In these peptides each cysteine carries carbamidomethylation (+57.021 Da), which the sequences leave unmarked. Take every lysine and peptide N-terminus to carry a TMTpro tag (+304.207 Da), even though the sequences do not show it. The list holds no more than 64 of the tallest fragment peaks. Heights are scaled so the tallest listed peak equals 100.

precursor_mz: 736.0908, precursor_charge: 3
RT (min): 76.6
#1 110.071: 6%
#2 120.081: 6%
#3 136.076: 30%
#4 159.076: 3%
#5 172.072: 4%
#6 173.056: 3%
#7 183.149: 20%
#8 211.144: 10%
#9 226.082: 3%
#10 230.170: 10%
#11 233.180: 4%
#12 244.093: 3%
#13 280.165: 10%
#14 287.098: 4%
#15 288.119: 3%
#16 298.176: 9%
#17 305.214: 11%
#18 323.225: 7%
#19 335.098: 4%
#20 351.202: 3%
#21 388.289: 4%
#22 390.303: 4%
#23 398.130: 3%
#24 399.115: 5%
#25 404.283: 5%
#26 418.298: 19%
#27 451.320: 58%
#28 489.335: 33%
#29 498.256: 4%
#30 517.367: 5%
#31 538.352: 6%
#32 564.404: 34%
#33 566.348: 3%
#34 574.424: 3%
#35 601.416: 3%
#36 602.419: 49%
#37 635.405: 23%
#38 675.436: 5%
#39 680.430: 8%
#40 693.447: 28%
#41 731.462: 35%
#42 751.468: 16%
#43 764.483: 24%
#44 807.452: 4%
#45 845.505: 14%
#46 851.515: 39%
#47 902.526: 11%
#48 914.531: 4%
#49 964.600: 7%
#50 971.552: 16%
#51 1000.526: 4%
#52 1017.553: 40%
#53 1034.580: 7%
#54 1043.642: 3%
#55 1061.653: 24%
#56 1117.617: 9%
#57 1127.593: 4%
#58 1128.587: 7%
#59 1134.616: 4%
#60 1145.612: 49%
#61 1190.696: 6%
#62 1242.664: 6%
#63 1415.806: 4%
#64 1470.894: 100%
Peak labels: 159.076 (int(SA)); 172.072 (int(NG)); 173.056 (int(GD)); 183.149 (int(PL-CO)); 211.144 (int(PL)); 226.082 (int(EN-H2O)); 244.093 (int(EN)); 280.165 (int(PLS-H2O)); 287.098 (int(NGD)); 288.119 (int(SAE)); 298.176 (int(PLS)); 305.214 (whole tag); 390.303 (a1); 418.298 (b1); 451.320 (y1); 489.335 (b2); 498.256 (int(PLSAE)); 564.404 (y2); 574.424 (a3); 602.419 (b3); 675.436 (y3-H2O); 693.447 (y3); 731.462 (b4); 764.483 (y4); 845.505 (b5); 851.515 (y5); 902.526 (b6); 964.600 (y6); 1000.526 (b7-NH3); 1017.553 (b7); 1043.642 (y7-H2O); 1061.653 (y7); 1117.617 (a8); 1127.593 (b8-H2O); 1128.587 (b8-NH3); 1145.612 (b8); 1242.664 (b9)
Assignment: IAIENGDQPLSAELK 99%
Calculated monoisotopic mass: 2205.2502 Da; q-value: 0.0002; Protein's organism: Rattus norvegicus; Precursor neutral mass: 2205.251 Da; Order taken from the database: none

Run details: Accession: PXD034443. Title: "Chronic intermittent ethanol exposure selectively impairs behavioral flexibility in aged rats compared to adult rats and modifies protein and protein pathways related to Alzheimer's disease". Species of origin: Rattus norvegicus. Recorded for this sample: material: hippocampus; time: young adult (8 weeks old at start); tmt mix: ethanol gavage and water gavage rats; fraction: 23. The proteins underwent trypsin digestion. Instrument for these spectra: Q Exactive HF.